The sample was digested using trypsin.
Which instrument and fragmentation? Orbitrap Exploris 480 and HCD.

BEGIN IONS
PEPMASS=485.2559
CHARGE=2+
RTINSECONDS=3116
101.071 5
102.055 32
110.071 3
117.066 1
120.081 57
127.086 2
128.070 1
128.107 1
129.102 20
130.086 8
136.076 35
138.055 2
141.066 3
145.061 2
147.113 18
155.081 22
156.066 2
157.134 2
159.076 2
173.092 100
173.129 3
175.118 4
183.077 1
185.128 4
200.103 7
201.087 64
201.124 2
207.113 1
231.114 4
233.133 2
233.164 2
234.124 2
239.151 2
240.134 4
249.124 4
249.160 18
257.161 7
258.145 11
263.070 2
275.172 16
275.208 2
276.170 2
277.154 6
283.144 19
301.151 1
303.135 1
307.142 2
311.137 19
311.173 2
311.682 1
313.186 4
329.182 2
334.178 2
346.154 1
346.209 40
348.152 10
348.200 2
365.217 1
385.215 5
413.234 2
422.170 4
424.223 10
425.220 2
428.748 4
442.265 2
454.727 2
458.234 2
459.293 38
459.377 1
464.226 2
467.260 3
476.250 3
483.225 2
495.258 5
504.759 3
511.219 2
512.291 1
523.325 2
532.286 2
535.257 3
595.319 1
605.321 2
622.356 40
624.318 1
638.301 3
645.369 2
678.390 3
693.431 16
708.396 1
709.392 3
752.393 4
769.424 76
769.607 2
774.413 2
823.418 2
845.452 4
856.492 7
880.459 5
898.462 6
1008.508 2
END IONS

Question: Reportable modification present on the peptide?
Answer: No, there is none to report.

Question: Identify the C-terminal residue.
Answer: K (lysine).

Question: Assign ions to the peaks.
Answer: 147.113 = y1, 275.172 = y2, 346.209 = y3, 459.293 = y4, 622.356 = y5, 311.682 = y5 2+, 769.424 = y6, 385.215 = y6 2+, 898.462 = y7, 201.087 = b2, 348.152 = b3, 511.219 = b4, 129.102 = y1-H2O, 130.086 = y1-NH3, 257.161 = y2-H2O, 258.145 = y2-NH3, 329.182 = y3-NH3, 442.265 = y4-NH3, 752.393 = y6-NH3, 880.459 = y7-H2O, 183.077 = b2-H2O, 173.092 = a2, 483.225 = a4, 476.250 = parent-H2O 2+, 157.134 = internal IA-CO, 185.128 = internal IA, 200.103 = internal AQ, 249.160 = internal YI-CO, 277.154 = internal YI, 283.144 = internal FY-CO, 311.137 = internal FY, 313.186 = internal IAQ, 424.223 = internal FYI, 495.258 = internal FYIA, 101.071 = imm Q, 102.055 = imm E, 120.081 = imm F, 136.076 = imm Y

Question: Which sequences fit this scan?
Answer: AEFYIAQK
ID confidence: 0.99
Another precursor seems to contribute: ADM[Oxidation]LYAEIDRNK (3+), giving 532.286 = y4, 645.369 = y5, 774.413 = y6, 845.452 = y7, 1008.508 = y8